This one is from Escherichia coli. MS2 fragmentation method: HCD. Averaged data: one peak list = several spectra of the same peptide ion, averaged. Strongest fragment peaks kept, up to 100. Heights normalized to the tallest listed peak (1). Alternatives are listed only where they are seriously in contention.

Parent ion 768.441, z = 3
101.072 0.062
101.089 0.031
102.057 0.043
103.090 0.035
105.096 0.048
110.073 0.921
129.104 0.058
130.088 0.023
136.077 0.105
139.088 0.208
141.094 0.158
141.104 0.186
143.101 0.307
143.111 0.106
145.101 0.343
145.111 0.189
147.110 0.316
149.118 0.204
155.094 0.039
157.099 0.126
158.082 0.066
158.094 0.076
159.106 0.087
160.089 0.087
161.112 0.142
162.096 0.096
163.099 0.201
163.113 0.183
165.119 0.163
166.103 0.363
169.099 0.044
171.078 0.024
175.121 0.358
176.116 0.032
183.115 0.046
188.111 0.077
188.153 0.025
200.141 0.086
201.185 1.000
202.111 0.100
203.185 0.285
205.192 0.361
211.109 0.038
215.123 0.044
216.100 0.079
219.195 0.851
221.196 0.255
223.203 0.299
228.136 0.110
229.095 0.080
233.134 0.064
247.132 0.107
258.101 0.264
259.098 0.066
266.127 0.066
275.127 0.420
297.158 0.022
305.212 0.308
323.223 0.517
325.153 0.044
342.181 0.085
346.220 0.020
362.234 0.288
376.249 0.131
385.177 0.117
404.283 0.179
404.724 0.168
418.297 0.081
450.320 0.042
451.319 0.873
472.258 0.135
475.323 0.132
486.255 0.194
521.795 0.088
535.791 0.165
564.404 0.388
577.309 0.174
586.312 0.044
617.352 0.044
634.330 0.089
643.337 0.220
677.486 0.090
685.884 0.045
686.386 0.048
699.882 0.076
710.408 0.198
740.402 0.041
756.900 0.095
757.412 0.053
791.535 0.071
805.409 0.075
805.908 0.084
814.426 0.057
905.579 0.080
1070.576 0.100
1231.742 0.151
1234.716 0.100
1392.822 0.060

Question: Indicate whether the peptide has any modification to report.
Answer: Yes. Modification entry: an iTRAQ 8-plex tag on the N-terminus and an iTRAQ 8-plex tag on K14.

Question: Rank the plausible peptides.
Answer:
1) [+304.2054]-HHQTYVTNLNNLIK[+304.2054], probability 99%

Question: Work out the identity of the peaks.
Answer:
imm(Q)	101.072
imm(H)	110.073
imm(Y)	136.077
cleaved tag	305.212
int NLN	342.181
b4++	404.724
y1	451.319
b5++	486.255
b6++	535.791
y2	564.404
b7-H2O++	577.309
b7++	586.312
b8-H2O++	634.330
b8++	643.337
y3	677.486
b9++	699.882
b10++	756.900
b10++ M+1	757.412
y4	791.535
b11-NH3++	805.409
b11-NH3++ M+1	805.908
y5	905.579
b6	1070.576